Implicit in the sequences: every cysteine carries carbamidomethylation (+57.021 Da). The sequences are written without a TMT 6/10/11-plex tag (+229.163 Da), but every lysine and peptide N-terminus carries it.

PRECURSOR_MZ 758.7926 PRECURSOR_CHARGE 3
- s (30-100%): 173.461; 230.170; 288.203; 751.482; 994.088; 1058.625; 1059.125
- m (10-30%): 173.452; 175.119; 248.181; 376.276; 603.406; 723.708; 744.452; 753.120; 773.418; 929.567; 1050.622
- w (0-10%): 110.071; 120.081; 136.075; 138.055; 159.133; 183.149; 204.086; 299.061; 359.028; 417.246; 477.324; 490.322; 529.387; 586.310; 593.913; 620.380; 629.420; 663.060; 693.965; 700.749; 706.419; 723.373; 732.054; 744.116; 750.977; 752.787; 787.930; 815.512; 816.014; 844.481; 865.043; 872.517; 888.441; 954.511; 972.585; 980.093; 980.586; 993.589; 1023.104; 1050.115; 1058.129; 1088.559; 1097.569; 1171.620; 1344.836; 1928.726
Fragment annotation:
mz,ion
175.119,y1
288.203,y2
417.246,y3
773.418,y6
888.441,y7
1088.559,y9
787.930,y11²⁺
844.481,y12²⁺
529.387,b3²⁺
593.913,b4²⁺
693.965,b6²⁺
751.482,b7²⁺
815.512,b8²⁺
865.043,b9²⁺
929.567,b10²⁺
994.088,b11²⁺
1050.622,b12²⁺
752.787,precursor-H2O³⁺
753.120,precursor-NH3³⁺
230.170,intact tag
816.014,b8²⁺ 13C
Shortlist:
1. KIKETVDQVEELR	0.99
Modified residues: only the fixed ones; Precursor mass error: -0.2 ppm; Cleavages seen: 11 of 12; From protein: Cytoplasmic dynein 1 heavy chain 1 (DYNC1H1, Q14204); Location: 3207-3219; Organism: Homo sapiens; Order taken from the database: T5-V6

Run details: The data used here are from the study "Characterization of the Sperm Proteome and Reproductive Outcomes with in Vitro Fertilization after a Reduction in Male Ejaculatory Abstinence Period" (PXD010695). The material is from Homo sapiens. Recorded for this sample: material: sperm from semen; clinical group: normal. Peptides were generated by digestion with trypsin. MS instrument: Orbitrap Fusion | fragmentation: HCD.